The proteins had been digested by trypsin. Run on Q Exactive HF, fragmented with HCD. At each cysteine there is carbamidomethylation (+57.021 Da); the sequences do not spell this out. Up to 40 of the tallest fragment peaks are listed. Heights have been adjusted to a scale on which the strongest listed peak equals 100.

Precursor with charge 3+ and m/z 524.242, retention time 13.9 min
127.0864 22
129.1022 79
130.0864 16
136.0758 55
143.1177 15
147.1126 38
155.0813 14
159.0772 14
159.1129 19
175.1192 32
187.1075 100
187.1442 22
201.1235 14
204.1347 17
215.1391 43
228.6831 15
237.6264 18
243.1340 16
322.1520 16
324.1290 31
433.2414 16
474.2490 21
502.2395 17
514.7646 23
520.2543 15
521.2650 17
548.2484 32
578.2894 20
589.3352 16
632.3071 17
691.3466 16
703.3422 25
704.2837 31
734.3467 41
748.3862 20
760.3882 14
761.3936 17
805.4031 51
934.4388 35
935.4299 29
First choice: EGHPVTSEPSHPEPA
Confidence: high, 85%
Lower-ranked matches: anything else (very low, 15%)
Mods: none
Calculated mass: 1569.7059 Da
Cleavages seen: 5 of 14
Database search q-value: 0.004
Fragment assignments:
y2	187.1075
y7	734.3467
b3	324.1290
b5	520.2543
b9	934.4388
b5-H2O	502.2395
a2	159.0772
internal PSH	322.1520
internal PSHPE	548.2484